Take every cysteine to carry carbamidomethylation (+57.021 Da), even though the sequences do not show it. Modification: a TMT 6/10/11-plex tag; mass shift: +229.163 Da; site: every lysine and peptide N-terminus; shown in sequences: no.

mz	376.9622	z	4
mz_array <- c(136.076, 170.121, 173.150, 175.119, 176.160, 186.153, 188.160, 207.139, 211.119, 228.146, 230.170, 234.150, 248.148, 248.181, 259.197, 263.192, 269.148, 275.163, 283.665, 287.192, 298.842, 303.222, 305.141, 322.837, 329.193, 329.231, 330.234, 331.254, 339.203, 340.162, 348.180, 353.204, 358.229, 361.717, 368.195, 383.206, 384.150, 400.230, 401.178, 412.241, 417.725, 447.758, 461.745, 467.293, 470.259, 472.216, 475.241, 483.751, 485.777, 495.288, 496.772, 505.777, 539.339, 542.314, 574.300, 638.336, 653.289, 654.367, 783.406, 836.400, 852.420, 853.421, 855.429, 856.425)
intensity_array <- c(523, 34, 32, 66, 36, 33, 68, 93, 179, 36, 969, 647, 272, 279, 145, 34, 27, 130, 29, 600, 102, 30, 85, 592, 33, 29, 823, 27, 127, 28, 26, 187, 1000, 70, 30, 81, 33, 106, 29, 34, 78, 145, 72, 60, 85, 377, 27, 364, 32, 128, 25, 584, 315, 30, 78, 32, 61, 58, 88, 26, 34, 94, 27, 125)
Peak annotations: 539.34 = y2; 654.37 = y3; 783.41 = y4; 470.26 = y5 2+; 505.78 = y6 2+; 383.21 = y7 3+; 287.19 = b1; 358.23 = b2; 495.29 = b3; 248.15 = b3 2+; 283.67 = b4 2+; 361.72 = b5 2+; 483.75 = b7 2+; 322.84 = b7 3+; 461.75 = y5-NH3 2+; 496.77 = y6-H2O 2+; 353.20 = b5-NH3 2+; 417.73 = b6-NH3 2+; 475.24 = b7-NH3 2+; 259.20 = a1; 330.23 = a2; 467.29 = a3; 228.15 = int(AR); 401.18 = int(RED); 472.22 = int(ARED); 136.08 = imm. Y; 230.17 = whole tag
Proposed sequence: GAHAREDYK
Reliability: near certain
Elemental formula: C60[13C]8H107N17[15N]2O19; Precursor error: -0.2 ppm; Intensity explained: 72%; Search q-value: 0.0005; Measured neutral mass: 1503.820 Da; Residues whose order the peaks leave open: Y8-K9

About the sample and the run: Organism(s): Homo sapiens. Recorded for this sample: material: lung tissue; clinical group: never-smoker lung adenocarcinoma without EGFR or ALK alteration; extract: tryptic peptides, high-pH reversed-phase fraction, global proteome; fraction: 7. Digestion of the proteins employed trypsin. Mass spectrometer Q Exactive, fragmentation HCD.